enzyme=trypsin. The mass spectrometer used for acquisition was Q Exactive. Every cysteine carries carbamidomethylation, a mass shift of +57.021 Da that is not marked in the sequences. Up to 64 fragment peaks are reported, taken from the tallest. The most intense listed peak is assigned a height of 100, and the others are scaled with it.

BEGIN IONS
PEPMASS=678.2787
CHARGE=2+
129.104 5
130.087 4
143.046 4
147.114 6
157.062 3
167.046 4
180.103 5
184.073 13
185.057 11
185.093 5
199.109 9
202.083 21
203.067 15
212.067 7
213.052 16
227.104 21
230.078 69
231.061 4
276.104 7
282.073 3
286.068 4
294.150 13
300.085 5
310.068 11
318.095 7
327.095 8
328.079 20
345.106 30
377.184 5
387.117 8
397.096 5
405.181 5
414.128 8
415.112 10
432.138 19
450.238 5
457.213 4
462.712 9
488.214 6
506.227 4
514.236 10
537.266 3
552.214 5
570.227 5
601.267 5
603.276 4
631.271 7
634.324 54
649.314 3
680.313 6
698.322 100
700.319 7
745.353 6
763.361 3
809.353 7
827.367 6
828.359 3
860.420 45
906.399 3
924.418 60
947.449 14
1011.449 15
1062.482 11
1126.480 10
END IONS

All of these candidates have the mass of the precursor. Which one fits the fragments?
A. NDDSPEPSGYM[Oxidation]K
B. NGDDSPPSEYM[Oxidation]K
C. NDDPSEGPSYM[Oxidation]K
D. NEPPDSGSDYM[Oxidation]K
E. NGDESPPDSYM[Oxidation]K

A, which is NDDSPEPSGYM[Oxidation]K.

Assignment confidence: 0.99
What each peak is: y1 at 147.114, y2 at 294.150, y3 at 457.213, y4 at 514.236, y5 at 601.267, y6 at 698.322, y7 at 827.367, y8 at 924.418, y8^2+ at 462.712, y9 at 1011.449, y9^2+ at 506.227, y10 at 1126.480, b2 at 230.078, b3 at 345.106, b4 at 432.138, y1-H2O at 129.104, y1-NH3 at 130.087, y4-CH4SO at 450.238, y5-CH4SO at 537.266, y6-CH4SO at 634.324, y6-H2O at 680.313, y7-CH4SO at 763.361, y7-H2O at 809.353, y7-H2O^2+ at 405.181, y8-CH4SO at 860.420, y8-H2O at 906.399, y9-CH4SO at 947.449, y10-CH4SO at 1062.482, b2-H2O at 212.067, b2-NH3 at 213.052, b3-H2O at 327.095, b3-NH3 at 328.079, b4-H2O at 414.128, b4-NH3 at 415.112, a2 at 202.083, int(DS-H2O) at 185.057, int(SP) at 185.093, int(PE-CO) at 199.109, int(DS) at 203.067, int(PE) at 227.104, int(DD) at 231.061, int(DDS-H2O) at 300.085, int(DDS) at 318.095, int(PSGYM[Oxidation]) at 552.214, int(PEPSGY) at 631.271